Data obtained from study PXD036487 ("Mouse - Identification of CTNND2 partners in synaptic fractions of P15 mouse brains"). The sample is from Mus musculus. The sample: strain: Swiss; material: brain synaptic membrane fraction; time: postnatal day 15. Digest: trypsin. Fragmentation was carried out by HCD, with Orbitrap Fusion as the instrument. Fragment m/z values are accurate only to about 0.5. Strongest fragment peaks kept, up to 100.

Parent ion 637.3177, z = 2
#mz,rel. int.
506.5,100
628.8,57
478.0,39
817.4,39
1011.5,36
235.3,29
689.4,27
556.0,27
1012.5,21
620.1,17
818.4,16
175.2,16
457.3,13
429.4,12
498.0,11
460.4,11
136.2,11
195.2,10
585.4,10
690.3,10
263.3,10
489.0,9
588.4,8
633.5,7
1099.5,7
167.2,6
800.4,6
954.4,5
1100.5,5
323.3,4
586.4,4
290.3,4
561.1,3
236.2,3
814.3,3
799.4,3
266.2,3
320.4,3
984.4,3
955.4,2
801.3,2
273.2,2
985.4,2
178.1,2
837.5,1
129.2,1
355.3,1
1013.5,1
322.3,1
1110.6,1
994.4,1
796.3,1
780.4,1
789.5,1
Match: YVGHQTQGLDR
Estimated confidence: 99%
Other contenders: -
Formula: C54H84N18O18
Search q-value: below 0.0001
Interpreted peaks: 175.2 y1+; 235.3 a2+; 263.3 b2+; 290.3 y2+; 320.4 b3+; 429.4 a4+; 457.3 b4+; 460.4 y4+; 478.0 y8++; 506.5 y9++; 556.0 y10++; 585.4 b5+; 586.4 b5+ isotope; 588.4 y5+; 689.4 y6+; 690.3 y6+ isotope; 799.4 y7-H2O+; 800.4 y7-NH3+; 801.3 y7-NH3+ isotope; 814.3 b7+; 817.4 y7+; 818.4 y7+ isotope; 954.4 y8+; 955.4 y8+ isotope; 984.4 b9+; 985.4 b9+ isotope; 1011.5 y9+; 1012.5 y9+ isotope; 1099.5 b10+; 1100.5 b10+ isotope